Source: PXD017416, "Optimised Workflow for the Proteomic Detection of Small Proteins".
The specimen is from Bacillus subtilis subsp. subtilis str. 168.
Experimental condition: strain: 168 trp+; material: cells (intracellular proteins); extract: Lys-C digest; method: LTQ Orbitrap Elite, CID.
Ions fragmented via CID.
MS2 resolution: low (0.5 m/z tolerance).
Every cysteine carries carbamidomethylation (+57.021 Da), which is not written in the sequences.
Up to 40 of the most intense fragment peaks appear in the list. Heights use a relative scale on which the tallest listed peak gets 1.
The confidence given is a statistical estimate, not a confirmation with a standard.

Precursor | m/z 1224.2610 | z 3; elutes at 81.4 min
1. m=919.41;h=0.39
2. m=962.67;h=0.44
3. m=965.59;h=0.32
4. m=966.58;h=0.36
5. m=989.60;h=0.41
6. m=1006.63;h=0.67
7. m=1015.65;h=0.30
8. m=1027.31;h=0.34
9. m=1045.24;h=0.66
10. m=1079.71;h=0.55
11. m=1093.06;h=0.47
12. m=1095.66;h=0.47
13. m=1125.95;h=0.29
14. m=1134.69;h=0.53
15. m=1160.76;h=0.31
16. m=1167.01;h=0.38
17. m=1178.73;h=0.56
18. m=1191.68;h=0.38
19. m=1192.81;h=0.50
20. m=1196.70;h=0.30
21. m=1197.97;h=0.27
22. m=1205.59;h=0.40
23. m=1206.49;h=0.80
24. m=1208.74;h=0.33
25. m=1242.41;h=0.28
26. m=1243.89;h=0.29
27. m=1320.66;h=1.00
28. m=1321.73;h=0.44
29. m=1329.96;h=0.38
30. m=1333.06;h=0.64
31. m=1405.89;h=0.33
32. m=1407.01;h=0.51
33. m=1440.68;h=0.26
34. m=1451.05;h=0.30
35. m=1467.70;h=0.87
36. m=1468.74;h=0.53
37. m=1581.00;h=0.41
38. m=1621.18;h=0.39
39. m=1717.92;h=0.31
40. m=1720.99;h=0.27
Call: LLN(+0.98)HFFLEDIGTGDLTSQSIFGEQSCEAEIVAK with an M+1 precursor, moderate or LLNHFFLEDIGTGDLTSQ(+0.98)SIFGEQSCEAEIVAK with an M+1 precursor, very weak
Organism: Bacillus subtilis
Assigned peaks (top candidate): 1320.66 is y12; 1467.70 is y13; 1006.63 is y9; 1333.06 is b24++; 1134.69 is y10; 1468.74 is y13 13C; 1321.73 is y12 13C; 1581.00 is y14; 919.41 is y8; 1621.18 is b29++; 1015.65 is b8; 1125.95 is y21-H2O++; 1243.89 is b10